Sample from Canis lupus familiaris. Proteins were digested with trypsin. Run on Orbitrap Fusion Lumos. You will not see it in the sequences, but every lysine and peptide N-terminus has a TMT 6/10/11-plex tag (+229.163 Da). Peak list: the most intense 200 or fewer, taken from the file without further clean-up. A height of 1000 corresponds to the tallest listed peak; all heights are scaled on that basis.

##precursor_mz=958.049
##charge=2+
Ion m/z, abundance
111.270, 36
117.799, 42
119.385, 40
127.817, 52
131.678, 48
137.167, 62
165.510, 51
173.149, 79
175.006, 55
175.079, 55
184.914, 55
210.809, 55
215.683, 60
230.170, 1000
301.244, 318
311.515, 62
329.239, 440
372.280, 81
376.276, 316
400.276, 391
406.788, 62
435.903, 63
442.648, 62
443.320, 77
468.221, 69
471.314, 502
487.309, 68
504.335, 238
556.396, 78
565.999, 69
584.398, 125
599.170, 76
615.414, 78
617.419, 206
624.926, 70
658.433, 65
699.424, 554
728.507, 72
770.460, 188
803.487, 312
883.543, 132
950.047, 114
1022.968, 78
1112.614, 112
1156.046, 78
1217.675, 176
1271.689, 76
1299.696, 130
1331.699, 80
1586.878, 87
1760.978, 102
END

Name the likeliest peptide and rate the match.
* VAAIDALNDGELQK [confident]

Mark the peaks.
230.170: whole tag
301.244: a1+
329.239: b1+
372.280: a2+
376.276: y1+
400.276: b2+
443.320: a3+
471.314: b3+
487.309: y2-NH3+
504.335: y2+
584.398: b4+
617.419: y3+
699.424: b5+
770.460: b6+
803.487: y5+
883.543: b7+
1112.614: b9+
1331.699: y10+

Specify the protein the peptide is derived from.
STI1 domain-containing protein (A0A8C0RRQ5), residues 119 to 132 (not unique: other genes encoding it, 8).

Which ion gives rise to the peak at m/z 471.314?
The ion at m/z 471.314 is b3+, corresponding to the first 3 residues (VAA), charge 1+.

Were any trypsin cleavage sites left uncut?
None.

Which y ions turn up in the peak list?
y1, y2, y3, y5 and y10.